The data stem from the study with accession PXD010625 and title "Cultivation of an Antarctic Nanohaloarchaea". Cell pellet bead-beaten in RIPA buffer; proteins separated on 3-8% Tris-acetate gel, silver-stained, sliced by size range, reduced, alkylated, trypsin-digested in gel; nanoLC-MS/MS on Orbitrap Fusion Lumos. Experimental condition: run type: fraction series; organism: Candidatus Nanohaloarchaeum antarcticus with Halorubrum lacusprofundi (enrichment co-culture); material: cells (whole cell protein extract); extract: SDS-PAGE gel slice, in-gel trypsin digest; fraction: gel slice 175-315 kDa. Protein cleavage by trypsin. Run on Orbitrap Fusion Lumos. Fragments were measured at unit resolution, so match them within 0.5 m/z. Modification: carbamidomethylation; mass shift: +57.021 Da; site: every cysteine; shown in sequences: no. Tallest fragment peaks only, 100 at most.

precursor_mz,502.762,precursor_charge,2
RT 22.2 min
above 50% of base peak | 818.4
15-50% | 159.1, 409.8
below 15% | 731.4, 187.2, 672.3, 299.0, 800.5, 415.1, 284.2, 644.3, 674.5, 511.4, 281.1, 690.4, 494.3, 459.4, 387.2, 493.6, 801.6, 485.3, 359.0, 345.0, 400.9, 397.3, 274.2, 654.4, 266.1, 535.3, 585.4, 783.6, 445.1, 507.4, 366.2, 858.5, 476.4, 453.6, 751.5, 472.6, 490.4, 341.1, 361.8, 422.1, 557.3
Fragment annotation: 159.1 is a2; 187.2 is b2; 284.2 is y2; 397.3 is y3; 400.9 is y7-18(2+); 409.8 is y7(2+); 459.4 is y8(2+); 511.4 is y4; 674.5 is y5; 731.4 is y6; 800.5 is y7-18; 818.4 is y7; 858.5 is b8
Likeliest peptide: SVSGYNLHK
P(correct): 99%
Modified residues: none | Theoretical neutral mass: 1003.5087 Da | Share of listed intensity explained: 72% | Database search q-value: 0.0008 | Order taken from the database: none